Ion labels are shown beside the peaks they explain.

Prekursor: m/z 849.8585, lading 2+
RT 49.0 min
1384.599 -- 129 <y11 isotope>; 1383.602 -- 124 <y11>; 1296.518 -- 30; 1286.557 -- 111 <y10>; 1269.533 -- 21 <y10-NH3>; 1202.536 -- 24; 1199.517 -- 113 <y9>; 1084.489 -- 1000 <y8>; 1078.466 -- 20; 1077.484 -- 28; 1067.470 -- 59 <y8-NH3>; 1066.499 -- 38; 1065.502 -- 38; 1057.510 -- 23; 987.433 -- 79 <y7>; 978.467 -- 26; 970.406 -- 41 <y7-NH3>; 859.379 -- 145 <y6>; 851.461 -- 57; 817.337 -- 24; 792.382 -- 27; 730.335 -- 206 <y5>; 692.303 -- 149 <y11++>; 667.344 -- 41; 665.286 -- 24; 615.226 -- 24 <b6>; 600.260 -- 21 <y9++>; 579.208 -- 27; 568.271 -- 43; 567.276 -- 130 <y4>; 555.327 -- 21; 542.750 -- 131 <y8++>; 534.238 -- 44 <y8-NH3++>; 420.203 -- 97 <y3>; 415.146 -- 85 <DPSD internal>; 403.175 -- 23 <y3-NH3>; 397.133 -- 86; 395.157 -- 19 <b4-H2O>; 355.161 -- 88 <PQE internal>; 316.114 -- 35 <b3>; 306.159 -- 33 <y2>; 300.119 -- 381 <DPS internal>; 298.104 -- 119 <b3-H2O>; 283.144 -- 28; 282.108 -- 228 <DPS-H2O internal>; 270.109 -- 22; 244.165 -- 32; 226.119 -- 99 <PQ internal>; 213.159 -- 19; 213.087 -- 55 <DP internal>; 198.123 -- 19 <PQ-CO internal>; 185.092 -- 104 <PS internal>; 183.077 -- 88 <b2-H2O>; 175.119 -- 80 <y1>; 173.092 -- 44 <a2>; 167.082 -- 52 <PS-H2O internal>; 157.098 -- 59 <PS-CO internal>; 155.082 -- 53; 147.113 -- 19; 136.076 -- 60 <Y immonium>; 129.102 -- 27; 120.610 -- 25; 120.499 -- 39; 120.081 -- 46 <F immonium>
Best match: EADPSDPQEYFNMR (99%)
Modified residues: none
Monoisotopic mass: 1697.6992 Da
Error: +1.9 ppm
Bonds covered: 11 of 13
Precursor neutral mass: 1697.702 Da

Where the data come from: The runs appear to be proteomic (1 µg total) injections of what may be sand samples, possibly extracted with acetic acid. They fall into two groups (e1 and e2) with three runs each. Apparently 1 µg total protein injected on a Q Exactive with a 12 cm column at room temperature; acetic acid may have been used in extraction. Peptides were generated by digestion with trypsin. Method used for fragmentation: HCD.